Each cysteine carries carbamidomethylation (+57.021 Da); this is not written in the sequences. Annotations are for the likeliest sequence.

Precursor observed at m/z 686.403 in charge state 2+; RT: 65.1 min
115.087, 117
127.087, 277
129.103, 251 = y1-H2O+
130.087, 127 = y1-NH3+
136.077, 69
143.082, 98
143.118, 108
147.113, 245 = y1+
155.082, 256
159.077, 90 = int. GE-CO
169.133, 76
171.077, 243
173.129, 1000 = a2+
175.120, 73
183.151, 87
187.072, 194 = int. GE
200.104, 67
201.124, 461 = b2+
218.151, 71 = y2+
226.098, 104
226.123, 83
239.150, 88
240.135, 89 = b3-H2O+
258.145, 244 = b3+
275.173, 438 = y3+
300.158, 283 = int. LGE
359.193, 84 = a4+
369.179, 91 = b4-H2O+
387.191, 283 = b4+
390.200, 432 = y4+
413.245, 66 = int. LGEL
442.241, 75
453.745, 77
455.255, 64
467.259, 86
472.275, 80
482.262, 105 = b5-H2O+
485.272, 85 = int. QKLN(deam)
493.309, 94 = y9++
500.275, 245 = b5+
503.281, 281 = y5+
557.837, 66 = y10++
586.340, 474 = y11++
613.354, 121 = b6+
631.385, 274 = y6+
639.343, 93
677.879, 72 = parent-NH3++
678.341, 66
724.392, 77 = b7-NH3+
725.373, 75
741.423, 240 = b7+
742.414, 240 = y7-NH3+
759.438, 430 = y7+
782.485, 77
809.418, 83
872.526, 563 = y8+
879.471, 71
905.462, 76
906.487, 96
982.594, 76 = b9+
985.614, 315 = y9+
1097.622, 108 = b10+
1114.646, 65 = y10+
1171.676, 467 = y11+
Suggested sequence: SLGELIQKLN(deam)GAK, probability 0.99
PTMs: deamidation on N10
Calculated monoisotopic mass: 1370.7769 Da
Backbone bonds with an ion: 11 of 12
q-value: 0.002
Source protein: Triosephosphate isomerase (TPI1, A0A6J0UKQ9)
Species: Pogona vitticeps
Measured neutral mass: 1370.791 Da

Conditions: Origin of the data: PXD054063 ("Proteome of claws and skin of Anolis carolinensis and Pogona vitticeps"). Organisms in this study: Anolis carolinensis and Pogona vitticeps. Recorded for this sample: material: back skin. Enzymatic digestion was performed using trypsin. Fragmentation: HCD; instrument: Orbitrap Exploris 480.